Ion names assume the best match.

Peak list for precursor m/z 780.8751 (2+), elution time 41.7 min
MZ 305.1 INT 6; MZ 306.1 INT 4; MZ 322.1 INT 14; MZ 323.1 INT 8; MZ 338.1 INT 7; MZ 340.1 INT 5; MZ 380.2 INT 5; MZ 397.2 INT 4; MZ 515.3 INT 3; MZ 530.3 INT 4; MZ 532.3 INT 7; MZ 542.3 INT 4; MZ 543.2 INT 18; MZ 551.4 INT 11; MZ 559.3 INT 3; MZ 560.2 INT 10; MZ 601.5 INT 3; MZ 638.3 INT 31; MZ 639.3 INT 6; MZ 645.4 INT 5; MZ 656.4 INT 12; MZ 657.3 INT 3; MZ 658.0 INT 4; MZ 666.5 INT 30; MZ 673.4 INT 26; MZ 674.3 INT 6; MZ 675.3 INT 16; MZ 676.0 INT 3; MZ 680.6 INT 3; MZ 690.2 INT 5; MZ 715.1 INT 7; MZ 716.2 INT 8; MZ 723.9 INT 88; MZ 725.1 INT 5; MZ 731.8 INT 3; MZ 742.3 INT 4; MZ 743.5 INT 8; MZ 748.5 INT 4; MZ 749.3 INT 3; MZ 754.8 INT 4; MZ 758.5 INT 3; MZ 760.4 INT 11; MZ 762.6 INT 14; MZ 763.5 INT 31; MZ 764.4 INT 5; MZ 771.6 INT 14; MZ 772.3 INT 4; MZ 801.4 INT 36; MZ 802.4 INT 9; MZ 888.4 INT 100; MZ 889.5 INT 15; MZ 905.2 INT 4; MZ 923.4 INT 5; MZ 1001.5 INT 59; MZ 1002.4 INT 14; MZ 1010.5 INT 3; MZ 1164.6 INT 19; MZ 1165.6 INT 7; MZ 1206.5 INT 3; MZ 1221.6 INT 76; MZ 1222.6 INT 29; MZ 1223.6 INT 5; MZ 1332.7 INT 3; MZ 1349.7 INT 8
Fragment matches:
- 338.1: y_2+ +YR
- 551.4: y_4+ +NV
- 638.3: y_5+ +S
- 801.4: y_6+ +Y
- 888.4: y_7+ +S
- 1001.5: y_8+ +I
- 1164.6: y_9+ +Y
- 1221.6: y_10+ +G
- 1349.7: y_11+ +Q
- 675.3: y_11++
- 723.9: y_12++ +P
- 340.1: b_3+ +NPQ
- 397.2: b_4+ +G
- 560.2: b_5+ +Y
- 673.4: b_6+ +I
- 760.4: b_7+ +S
- 923.4: b_8+ +Y
- 1010.5: b_9+ +S
- 1332.7: y_11-NH3+
- 666.5: y_11-H2O++
- 322.1: b_3-H2O+
- 380.2: b_4-NH3+
- 542.3: b_5-H2O+
- 543.2: b_5-NH3+
- 656.4: b_6-NH3+
- 742.3: b_7-H2O+
- 743.5: b_7-NH3+
- 1206.5: b_11-NH3+
- 532.3: a_5+
- 645.4: a_6+
- 639.3: y_5+ iso1
- 657.3: b_6-NH3+ iso1
- 674.3: b_6+ iso1
- 802.4: y_6+ iso1
- 889.5: y_7+ iso1
- 1002.4: y_8+ iso1
- 1165.6: y_9+ iso1
- 1222.6: y_10+ iso1
Rank 1: NPQGYISYSNVYR, 0.99
Molecular formula: C70H101N19O22 | Mass error: -0.8 ppm | Backbone bonds with an ion: 10 of 12 | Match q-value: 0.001 | Residues the ladder does not order: N10-V11, Y12-R13

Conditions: The digest was prepared with trypsin. Fragmentation: CID; instrument: LTQ Orbitrap Velos. Fragment masses are of low resolution, good to about 0.5 m/z.